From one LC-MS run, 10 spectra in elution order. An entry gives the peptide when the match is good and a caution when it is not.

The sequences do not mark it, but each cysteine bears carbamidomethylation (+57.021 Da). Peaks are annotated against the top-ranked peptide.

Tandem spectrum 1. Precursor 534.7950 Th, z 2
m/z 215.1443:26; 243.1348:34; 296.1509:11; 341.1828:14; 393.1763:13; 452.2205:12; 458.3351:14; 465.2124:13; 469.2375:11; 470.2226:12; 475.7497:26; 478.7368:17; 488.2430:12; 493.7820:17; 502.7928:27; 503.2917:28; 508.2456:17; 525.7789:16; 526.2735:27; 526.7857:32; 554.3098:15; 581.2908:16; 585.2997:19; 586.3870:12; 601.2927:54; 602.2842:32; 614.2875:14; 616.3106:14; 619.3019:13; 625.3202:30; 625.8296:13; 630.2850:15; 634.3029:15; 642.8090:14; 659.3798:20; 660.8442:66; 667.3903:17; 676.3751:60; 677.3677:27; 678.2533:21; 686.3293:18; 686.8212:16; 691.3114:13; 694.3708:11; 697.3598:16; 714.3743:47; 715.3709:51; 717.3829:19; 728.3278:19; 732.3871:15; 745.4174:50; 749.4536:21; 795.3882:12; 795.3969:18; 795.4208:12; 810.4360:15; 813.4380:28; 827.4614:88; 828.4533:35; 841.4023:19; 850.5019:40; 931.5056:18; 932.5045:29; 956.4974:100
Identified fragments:
m/z 458.3351: y4
m/z 502.7928: prec-CH4SO(2+)
m/z 503.2917: prec-CH4SO(2+) 13C
m/z 525.7789: prec-H2O(2+)
m/z 526.2735: prec-NH3(2+)
m/z 586.3870: y5
m/z 749.4536: y6
m/z 850.5019: y7
Candidates:
1. M[Oxidation]ATYQIVVK (prob. 0.90)
Precursor error: +6.5 ppm
Measured neutral mass: 1067.575 Da

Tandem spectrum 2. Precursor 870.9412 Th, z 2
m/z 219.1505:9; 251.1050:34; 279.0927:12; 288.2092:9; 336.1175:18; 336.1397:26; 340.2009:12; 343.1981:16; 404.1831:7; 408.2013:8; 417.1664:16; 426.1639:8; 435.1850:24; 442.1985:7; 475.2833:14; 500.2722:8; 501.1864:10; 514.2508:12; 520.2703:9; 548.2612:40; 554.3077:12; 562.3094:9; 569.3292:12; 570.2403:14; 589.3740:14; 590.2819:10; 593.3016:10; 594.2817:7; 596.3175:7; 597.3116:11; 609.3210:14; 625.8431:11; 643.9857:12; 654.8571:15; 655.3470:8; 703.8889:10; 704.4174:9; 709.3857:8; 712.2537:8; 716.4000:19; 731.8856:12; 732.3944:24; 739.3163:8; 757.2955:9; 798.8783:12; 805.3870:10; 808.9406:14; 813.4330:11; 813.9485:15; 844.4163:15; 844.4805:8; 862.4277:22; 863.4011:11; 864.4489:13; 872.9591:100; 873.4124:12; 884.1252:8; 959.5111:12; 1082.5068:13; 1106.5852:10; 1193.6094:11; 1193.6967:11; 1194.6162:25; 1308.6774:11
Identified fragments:
m/z 251.1050: a2
m/z 279.0927: b2
m/z 336.1175: b3
m/z 417.1664: b4-H2O
m/z 435.1850: b4
m/z 520.2703: a5
m/z 548.2612: b5
m/z 597.3116: y10(2+)
m/z 716.4000: y6
m/z 731.8856: y13(2+)
m/z 813.4330: y14(2+)
m/z 844.4805: y7
m/z 862.4277: prec-NH3(2+)
m/z 959.5111: y8
m/z 1082.5068: b10
m/z 1106.5852: y9
m/z 1193.6094: y10
Candidates:
1. DYGVISFDKGEEIIR (prob. 0.99)
Precursor error: -3.0 ppm
Measured neutral mass: 1739.868 Da

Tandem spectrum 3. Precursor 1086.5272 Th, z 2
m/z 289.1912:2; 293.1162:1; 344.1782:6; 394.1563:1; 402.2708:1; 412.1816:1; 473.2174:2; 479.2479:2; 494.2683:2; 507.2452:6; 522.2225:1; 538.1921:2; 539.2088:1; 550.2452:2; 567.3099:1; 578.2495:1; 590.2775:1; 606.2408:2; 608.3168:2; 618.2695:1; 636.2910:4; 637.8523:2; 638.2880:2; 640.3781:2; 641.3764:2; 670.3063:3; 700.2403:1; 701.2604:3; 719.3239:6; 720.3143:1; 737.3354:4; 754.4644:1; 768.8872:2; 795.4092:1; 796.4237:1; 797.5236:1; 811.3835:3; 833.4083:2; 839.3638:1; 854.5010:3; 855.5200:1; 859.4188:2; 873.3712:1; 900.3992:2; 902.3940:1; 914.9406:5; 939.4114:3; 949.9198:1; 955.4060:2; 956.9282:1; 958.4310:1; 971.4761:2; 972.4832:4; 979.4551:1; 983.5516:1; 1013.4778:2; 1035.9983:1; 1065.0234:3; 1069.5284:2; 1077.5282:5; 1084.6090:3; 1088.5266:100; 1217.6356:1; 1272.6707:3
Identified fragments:
m/z 289.1912: y3
m/z 344.1782: b3
m/z 402.2708: y4
m/z 479.2479: a4
m/z 507.2452: b4
m/z 608.3168: y11(2+)
m/z 618.2695: b5-H2O
m/z 636.2910: b5
m/z 640.3781: y6
m/z 719.3239: b6-H2O
m/z 737.3354: b6
m/z 768.8872: y14(2+)
m/z 833.4083: y15(2+)
m/z 854.5010: y8
m/z 900.3992: b7
m/z 914.9406: y16(2+)
m/z 939.4114: b8-H2O
m/z 971.4761: y17(2+)
m/z 983.5516: y9
m/z 1013.4778: b18(2+)
m/z 1035.9983: y18(2+)
m/z 1077.5282: prec-H2O(2+)
m/z 1084.6090: y10
m/z 1272.6707: y12
Candidates:
1. TEIYETYGMTETITHIAAK (prob. 0.99)
Precursor error: -2.7 ppm
Measured neutral mass: 2171.040 Da

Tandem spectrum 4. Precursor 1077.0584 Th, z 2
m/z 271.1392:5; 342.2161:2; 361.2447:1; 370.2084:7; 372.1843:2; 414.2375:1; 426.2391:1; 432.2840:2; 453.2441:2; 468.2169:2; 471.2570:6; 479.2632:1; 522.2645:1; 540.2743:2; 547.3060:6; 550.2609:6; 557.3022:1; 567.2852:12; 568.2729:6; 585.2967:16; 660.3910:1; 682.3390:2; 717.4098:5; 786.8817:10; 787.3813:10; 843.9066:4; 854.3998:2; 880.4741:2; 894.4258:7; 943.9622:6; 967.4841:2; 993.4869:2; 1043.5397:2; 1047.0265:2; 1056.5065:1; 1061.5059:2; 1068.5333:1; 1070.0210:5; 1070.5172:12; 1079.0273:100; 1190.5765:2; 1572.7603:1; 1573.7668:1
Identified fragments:
m/z 660.3910: b6-H2O
m/z 1068.5333: prec-NH3(2+)
Candidates:
1. HINILSLNVSESEIENVSR (prob. 0.60)
2. NGSLVAGNTNVLSNLGFGKYK (prob. 0.05)
The fragments do not clearly separate these candidates.
Measured neutral mass: 2152.102 Da

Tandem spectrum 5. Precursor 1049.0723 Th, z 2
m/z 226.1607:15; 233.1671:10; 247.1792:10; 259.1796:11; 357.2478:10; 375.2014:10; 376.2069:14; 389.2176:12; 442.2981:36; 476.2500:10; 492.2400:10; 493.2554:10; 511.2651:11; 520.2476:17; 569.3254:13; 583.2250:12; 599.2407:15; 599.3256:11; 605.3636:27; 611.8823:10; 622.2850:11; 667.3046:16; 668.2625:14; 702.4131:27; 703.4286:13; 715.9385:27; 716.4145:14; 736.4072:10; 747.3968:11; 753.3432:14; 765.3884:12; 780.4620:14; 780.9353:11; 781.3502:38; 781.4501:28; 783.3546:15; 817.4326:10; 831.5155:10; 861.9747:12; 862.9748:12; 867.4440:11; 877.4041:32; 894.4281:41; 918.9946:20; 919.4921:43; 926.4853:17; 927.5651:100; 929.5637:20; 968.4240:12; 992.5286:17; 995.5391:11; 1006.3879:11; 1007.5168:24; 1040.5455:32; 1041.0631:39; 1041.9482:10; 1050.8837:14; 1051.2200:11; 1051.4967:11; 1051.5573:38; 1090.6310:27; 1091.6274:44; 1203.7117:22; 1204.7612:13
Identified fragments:
m/z 233.1671: a2
m/z 375.2014: b3
m/z 389.2176: internal YPK
m/z 442.2981: y4
m/z 520.2476: b4-H2O
m/z 605.3636: y5
m/z 667.3046: b5
m/z 702.4131: y6
m/z 781.3502: b6
m/z 861.9747: y14(2+)
m/z 877.4041: b7-NH3
m/z 894.4281: b7
m/z 918.9946: y15(2+)
m/z 919.4921: y15(2+) 13C
m/z 926.4853: b15(2+)
m/z 927.5651: y8
m/z 992.5286: y16(2+)
m/z 1007.5168: b8
m/z 1090.6310: y9
m/z 1203.7117: y10
Candidates:
1. LFNYENILYPKPYPVVK (prob. 0.99)
Precursor error: -2.2 ppm
Measured neutral mass: 2096.130 Da

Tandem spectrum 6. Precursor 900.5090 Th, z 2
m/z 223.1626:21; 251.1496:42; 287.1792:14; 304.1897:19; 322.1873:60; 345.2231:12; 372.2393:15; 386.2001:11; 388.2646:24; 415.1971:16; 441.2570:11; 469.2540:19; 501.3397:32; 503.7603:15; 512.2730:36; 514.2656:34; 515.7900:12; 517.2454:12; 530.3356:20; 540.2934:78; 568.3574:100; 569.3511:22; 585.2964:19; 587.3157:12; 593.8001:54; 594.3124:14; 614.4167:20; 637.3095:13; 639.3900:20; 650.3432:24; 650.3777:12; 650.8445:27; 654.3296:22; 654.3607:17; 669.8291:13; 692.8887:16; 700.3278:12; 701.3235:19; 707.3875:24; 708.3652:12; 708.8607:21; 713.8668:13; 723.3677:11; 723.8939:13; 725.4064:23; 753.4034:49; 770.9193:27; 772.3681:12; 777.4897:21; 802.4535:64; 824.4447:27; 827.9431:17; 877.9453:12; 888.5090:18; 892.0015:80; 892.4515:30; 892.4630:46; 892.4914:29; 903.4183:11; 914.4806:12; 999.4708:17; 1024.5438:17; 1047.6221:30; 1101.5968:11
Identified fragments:
m/z 251.1496: b2
m/z 322.1873: b3
m/z 469.2540: b4
m/z 501.3397: y4
m/z 503.7603: b10-NH3(2+)
m/z 512.2730: b10(2+)
m/z 515.7900: y9-NH3(2+)
m/z 540.2934: b5
m/z 585.2964: b11-NH3(2+)
m/z 593.8001: b11(2+)
m/z 614.4167: y5
m/z 637.3095: b6-NH3
m/z 650.3432: b12(2+)
m/z 650.8445: b12(2+) 13C
m/z 654.3296: b6
m/z 725.4064: a7
m/z 753.4034: b7
m/z 770.9193: b14(2+)
m/z 777.4897: y6
m/z 824.4447: b8
m/z 892.0015: prec-NH3(2+)
m/z 1047.6221: y9
Candidates:
1. HLAFANVAQAYLLQLK (prob. 0.99)
Precursor error: -3.3 ppm
Measured neutral mass: 1799.003 Da

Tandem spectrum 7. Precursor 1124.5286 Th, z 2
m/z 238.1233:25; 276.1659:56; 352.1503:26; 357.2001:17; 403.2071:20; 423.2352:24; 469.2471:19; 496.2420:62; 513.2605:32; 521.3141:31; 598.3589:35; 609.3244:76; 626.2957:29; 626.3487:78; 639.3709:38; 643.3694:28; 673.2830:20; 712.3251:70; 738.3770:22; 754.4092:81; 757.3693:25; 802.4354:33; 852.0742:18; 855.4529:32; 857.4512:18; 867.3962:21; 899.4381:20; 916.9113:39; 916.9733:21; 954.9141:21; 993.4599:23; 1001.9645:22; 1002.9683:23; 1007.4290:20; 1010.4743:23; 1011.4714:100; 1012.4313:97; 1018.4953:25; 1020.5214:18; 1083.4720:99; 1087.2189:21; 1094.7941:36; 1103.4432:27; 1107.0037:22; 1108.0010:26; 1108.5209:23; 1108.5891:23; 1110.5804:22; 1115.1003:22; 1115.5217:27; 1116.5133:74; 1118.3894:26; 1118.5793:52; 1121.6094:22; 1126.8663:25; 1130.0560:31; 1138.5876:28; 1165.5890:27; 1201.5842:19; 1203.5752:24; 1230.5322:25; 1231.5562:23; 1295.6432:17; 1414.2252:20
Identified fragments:
m/z 276.1659: y2
m/z 423.2352: y3
m/z 496.2420: b5-NH3
m/z 513.2605: b5
m/z 598.3589: a6
m/z 609.3244: b6-NH3
m/z 626.3487: b6
m/z 712.3251: y6
m/z 754.4092: b7
m/z 855.4529: b8
m/z 916.9113: y16-NH3(2+)
m/z 1001.9645: y18-NH3(2+)
m/z 1010.4743: y18(2+)
m/z 1012.4313: y9
m/z 1083.4720: y10
m/z 1115.5217: prec-H2O(2+)
m/z 1165.5890: b10
m/z 1230.5322: y11
Candidates:
1. DLLGNIQTYFAGDQSSDFTR (prob. 0.99)
Precursor error: -0.8 ppm
Measured neutral mass: 2247.043 Da

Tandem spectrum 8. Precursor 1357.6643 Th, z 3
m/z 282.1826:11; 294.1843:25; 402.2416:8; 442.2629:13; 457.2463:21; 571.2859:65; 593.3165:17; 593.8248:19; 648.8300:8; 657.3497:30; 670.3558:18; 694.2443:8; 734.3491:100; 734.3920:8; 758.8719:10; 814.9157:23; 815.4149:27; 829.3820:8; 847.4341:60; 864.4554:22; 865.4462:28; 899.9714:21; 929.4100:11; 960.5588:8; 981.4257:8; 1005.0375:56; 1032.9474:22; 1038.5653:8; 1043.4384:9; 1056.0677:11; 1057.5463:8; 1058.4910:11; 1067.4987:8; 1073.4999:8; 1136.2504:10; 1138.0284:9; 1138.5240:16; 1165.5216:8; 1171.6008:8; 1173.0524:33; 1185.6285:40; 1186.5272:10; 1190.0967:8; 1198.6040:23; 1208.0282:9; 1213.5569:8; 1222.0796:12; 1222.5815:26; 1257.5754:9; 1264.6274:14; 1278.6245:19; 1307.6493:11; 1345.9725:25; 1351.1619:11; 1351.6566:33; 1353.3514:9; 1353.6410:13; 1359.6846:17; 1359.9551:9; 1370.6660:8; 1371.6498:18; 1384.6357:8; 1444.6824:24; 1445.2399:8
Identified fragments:
m/z 282.1826: internal PLA
m/z 294.1843: y2
m/z 442.2629: b4
m/z 457.2463: y3
m/z 571.2859: y4
m/z 593.3165: y9(2+)
m/z 648.8300: y10-NH3(2+)
m/z 657.3497: y10(2+)
m/z 670.3558: b6
m/z 734.3491: y5
m/z 814.9157: y13(2+)
m/z 815.4149: y13(2+) 13C
m/z 847.4341: y6
m/z 864.4554: y14(2+)
m/z 899.9714: y15(2+)
m/z 1005.0375: y17(2+)
m/z 1185.6285: y9
m/z 1186.5272: b12
m/z 1190.0967: y21-NH3(2+)
m/z 1198.6040: y21(2+)
m/z 1257.5754: b13
m/z 1307.6493: y23(2+)
m/z 1351.1619: y24(2+)
m/z 1351.6566: prec-H2O(3+)
m/z 1353.6410: b14-NH3
m/z 1370.6660: b14
Candidates:
1. TIINPMGSDGAEAISSMGNDTPLAVLSDQPQLLYNYFK (prob. 0.90)
Precursor error: +1.4 ppm
Measured neutral mass: 4069.971 Da

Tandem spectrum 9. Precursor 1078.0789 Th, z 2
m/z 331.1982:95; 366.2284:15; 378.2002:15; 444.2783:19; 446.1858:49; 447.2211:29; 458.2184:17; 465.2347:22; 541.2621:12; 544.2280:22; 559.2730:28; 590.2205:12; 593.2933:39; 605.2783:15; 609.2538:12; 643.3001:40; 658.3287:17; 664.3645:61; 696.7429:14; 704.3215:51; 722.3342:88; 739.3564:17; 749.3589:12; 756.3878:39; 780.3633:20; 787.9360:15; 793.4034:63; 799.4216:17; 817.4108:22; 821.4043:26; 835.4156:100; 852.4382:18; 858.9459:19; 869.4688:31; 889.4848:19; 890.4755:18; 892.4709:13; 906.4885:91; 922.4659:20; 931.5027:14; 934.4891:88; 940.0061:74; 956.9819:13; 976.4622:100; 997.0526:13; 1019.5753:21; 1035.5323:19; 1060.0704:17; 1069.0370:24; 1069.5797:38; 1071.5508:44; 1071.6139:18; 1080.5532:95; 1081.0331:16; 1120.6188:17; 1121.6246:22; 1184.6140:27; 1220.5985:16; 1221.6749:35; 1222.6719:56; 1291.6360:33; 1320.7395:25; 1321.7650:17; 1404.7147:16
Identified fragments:
m/z 331.1982: y3
m/z 378.2002: b3
m/z 444.2783: y4
m/z 446.1858: internal TSQE
m/z 447.2211: b4-H2O
m/z 465.2347: b4
m/z 593.2933: b5
m/z 664.3645: y6
m/z 704.3215: b6-H2O
m/z 722.3342: b6
m/z 793.4034: y7
m/z 817.4108: b7-H2O
m/z 835.4156: b7
m/z 889.4848: y16(2+)
m/z 906.4885: y8
m/z 931.5027: y17-NH3(2+)
m/z 934.4891: b8
m/z 940.0061: y17(2+)
m/z 1019.5753: y9
m/z 1035.5323: b9
m/z 1069.5797: prec-NH3(2+)
m/z 1120.6188: y10
m/z 1121.6246: y10 13C
m/z 1221.6749: y11
m/z 1320.7395: y12
Candidates:
1. YLTSQEIVTTLIEGYISPK (prob. 0.99)
Precursor error: -1.3 ppm
Measured neutral mass: 2154.143 Da

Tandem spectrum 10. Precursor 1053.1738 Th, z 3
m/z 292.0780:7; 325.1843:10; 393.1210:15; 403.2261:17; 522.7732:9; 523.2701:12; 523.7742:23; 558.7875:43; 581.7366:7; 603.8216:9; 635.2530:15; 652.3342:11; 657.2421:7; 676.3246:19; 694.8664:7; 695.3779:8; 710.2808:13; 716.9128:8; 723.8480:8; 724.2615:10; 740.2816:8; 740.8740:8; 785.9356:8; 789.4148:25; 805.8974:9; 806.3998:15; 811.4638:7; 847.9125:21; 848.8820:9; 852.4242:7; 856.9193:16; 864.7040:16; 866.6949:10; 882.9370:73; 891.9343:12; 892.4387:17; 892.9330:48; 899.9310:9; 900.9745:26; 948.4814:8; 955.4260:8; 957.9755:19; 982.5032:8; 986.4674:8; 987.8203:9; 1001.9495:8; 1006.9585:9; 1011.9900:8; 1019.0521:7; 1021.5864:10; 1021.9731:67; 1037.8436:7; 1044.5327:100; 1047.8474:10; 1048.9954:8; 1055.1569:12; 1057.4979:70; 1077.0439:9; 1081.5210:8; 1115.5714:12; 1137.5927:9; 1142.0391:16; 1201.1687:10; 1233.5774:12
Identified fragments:
m/z 292.0780: internal CM
m/z 403.2261: y3
m/z 522.7732: y10(2+)
m/z 603.8216: b10(2+)
m/z 676.3246: y6
m/z 723.8480: y14(2+)
m/z 789.4148: y7
m/z 805.8974: b13(2+)
m/z 806.3998: b13(2+) 13C
m/z 847.9125: b14-NH3(2+)
m/z 882.9370: b15-H2O(2+)
m/z 891.9343: b15(2+)
m/z 892.4387: b15(2+) 13C
m/z 1021.9731: b17(2+)
m/z 1044.5327: y10
m/z 1048.9954: b18-NH3(2+)
m/z 1057.4979: b18(2+)
m/z 1115.5714: y11
Candidates:
1. DMIQNHLLQILCMTAMEAPASLSADDIR (prob. 0.90)
Precursor error: -2.5 ppm
Measured neutral mass: 3156.500 Da

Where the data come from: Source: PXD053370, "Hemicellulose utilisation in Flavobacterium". The sample was prepared from Flavobacterium sp. F52. Recorded for this sample: strain: DSM2064 (UW101); material: whole cells; medium: minimal A medium with xyloglucan. Proteolytic enzyme: trypsin. Analysis was carried out on Orbitrap Fusion.